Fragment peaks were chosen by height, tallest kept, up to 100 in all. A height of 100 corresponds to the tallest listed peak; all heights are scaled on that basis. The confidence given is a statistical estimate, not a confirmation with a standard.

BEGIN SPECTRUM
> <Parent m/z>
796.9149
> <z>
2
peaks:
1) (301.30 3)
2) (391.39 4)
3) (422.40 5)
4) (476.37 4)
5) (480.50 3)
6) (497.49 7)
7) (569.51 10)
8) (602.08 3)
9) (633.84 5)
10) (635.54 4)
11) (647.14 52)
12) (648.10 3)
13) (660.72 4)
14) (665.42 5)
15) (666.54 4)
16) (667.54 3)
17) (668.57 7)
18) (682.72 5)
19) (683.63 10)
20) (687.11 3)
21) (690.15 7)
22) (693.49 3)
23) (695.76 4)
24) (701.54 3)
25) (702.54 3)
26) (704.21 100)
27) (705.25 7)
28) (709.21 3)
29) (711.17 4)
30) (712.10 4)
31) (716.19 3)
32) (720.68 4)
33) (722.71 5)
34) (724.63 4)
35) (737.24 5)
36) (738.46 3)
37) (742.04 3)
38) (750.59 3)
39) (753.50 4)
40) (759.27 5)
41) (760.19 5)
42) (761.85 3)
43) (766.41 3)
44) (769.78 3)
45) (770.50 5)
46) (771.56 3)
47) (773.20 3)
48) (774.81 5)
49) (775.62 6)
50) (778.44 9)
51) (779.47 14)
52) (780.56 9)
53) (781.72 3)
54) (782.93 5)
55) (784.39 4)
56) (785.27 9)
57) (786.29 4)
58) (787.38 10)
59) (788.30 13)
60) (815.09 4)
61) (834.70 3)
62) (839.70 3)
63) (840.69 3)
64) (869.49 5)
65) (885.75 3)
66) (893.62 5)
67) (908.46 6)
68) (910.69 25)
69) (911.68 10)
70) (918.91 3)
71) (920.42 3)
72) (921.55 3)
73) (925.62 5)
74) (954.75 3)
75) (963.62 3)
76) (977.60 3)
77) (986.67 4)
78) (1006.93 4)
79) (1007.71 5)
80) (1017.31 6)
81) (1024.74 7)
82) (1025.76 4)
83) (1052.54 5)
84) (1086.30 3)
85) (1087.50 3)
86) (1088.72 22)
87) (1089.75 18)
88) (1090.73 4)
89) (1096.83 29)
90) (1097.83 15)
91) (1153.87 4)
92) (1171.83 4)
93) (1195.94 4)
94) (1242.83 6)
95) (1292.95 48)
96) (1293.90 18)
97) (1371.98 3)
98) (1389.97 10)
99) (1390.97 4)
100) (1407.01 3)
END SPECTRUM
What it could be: {"SVNPVWNQVFAFGK": "high, 99%"}
Modified residues: none
Elemental formula: C76H109N19O19
Precursor mass error: +0.3 ppm
Cleavages seen: 9 of 13
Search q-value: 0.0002
Protein match: C2 domain-containing protein (SELMODRAFT_123924, D8SSQ2)
Neutral mass: 1591.815 Da
Residues whose order the peaks leave open: S1-V2, P4-V5, N7-Q8, G13-K14
Peak assignments:
  301.30 b3
  422.40 y4
  480.50 b5-NH3
  497.49 b5
  569.51 y5
  647.14 y11^2
  668.57 y6
  683.63 b6
  704.21 y12^2
  779.47 b7-H2O or y7-NH3
  788.30 precursor-H2O^2
  893.62 y8-NH3
  910.69 y8
  911.68 y8 isotope
  925.62 b8
  1007.71 b9-NH3
  1024.74 b9
  1025.76 b9 isotope
  1096.83 y9
  1097.83 y9 isotope
  1153.87 b10-H2O
  1171.83 b10
  1242.83 b11
  1292.95 y11
  1293.90 y11 isotope
  1371.98 b12-H2O
  1389.97 b12
  1390.97 b12 isotope
  1407.01 y12

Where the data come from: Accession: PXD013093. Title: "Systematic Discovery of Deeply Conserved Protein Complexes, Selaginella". The sample was taken from Selaginella moellendorffii. Conditions of this sample: run type: fraction series; material: green tissue; extract: native protein extract, size exclusion chromatography; fraction: SEC fraction 06. Peptides were produced with trypsin as the protease. Source instrument: Orbitrap Fusion Lumos. Fragment masses are of low resolution, good to about 0.5 m/z.